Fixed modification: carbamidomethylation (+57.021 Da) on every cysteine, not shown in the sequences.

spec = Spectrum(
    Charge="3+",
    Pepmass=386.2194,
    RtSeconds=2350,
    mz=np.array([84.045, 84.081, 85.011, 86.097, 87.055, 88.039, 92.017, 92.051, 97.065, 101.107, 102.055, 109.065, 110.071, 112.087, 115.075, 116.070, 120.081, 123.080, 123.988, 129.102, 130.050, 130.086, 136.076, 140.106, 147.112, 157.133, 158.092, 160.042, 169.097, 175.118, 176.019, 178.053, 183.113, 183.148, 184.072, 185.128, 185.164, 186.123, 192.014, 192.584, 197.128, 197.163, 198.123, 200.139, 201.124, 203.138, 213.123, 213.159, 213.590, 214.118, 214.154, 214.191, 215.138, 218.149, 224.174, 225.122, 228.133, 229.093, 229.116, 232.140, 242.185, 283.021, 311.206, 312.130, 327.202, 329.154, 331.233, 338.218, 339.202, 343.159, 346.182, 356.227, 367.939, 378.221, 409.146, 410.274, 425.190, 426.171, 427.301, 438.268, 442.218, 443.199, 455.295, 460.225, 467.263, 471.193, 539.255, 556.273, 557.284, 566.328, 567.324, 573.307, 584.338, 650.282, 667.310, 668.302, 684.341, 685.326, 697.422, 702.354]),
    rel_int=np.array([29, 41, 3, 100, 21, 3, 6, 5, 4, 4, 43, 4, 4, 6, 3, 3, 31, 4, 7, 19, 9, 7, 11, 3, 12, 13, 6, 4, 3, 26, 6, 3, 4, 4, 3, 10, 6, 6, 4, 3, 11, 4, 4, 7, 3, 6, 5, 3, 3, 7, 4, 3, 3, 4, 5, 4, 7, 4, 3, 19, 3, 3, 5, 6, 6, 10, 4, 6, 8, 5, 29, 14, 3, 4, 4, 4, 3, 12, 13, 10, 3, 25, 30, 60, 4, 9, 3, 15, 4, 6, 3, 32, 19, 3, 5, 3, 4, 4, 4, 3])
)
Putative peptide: KLNVELNNGR (prob. 0.99)
Mods: none; Calculated mass: 1155.6360 Da; Precursor error: +0.3 ppm; Observed mass: 1155.636 Da
Fragment annotation: [(175.12, "y1"), (232.14, "y2"), (346.18, "y3"), (460.23, "y4"), (573.31, "y5"), (702.35, "y6"), (242.19, "b2"), (356.23, "b3"), (455.30, "b4"), (584.34, "b5"), (697.42, "b6"), (158.09, "y1-NH3"), (329.15, "y3-NH3"), (443.20, "y4-NH3"), (684.34, "y6-H2O"), (685.33, "y6-NH3"), (224.17, "b2-H2O"), (338.22, "b3-H2O"), (339.20, "b3-NH3"), (438.27, "b4-NH3"), (566.33, "b5-H2O"), (101.11, "a1"), (214.19, "a2"), (427.30, "a4"), (186.12, "int(NV-CO)"), (200.14, "int(LN-CO)"), (201.12, "int(VE-CO)"), (214.12, "int(NV)"), (228.13, "int(LN)"), (229.09, "int(NN)"), (229.12, "int(VE)"), (327.20, "int(LNV)"), (343.16, "int(NVE)"), (84.05, "immonium E-H2O"), (84.08, "immonium K-NH3"), (86.10, "immonium L/I"), (87.06, "immonium N"), (102.06, "immonium E"), (112.09, "immonium R-NH3")]

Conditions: Conditions of this sample: organism: bacterioplankton community (unclassified bacteria); material: seawater, 0.2-3 µm filter fraction (free-living bacteria); setting: coastal North Sea, 1 m depth, spring phytoplankton bloom; time: sampling day 7; time of day: 9 pm (late); fraction: gel slice 20. Digestion enzyme: trypsin. The measurements used Q Exactive as the mass spectrometer and HCD for fragmentation.